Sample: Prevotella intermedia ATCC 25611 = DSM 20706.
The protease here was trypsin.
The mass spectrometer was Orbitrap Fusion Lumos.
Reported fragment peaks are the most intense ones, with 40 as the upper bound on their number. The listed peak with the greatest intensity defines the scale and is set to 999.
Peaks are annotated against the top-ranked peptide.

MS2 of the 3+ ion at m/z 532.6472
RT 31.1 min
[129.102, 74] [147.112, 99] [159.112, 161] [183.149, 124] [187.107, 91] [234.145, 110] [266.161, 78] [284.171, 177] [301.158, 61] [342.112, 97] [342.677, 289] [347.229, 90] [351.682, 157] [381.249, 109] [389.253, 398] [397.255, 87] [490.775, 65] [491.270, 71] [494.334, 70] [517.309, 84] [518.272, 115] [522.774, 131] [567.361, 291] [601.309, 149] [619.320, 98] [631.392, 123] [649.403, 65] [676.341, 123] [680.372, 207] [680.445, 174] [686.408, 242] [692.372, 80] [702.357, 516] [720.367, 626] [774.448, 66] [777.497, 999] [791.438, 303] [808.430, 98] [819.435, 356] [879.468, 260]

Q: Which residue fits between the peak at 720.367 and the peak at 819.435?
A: Gap of 99.068 observed, consistent with residue mass 99.068 for valine (V).

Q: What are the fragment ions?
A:
  147.112 y1 +K
  284.171 y2 +H
  397.255 y3 +I
  567.361 y5 +GI
  680.445 y6 +L
  777.497 y7 +P
  389.253 y7++
  518.272 b4
  619.320 b5 +T
  720.367 b6 +T
  819.435 b7 +V
  129.102 y1-H2O
  266.161 y2-H2O
  601.309 b5-H2O
  301.158 b5-H2O++
  702.357 b6-H2O
  351.682 b6-H2O++
  692.372 a6
  791.438 a7
  381.249 internal PLGI
  494.334 internal PLGII
  631.392 internal PLGIIH

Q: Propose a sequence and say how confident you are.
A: RTPYTTVPLGIIHK
Posterior probability: 99%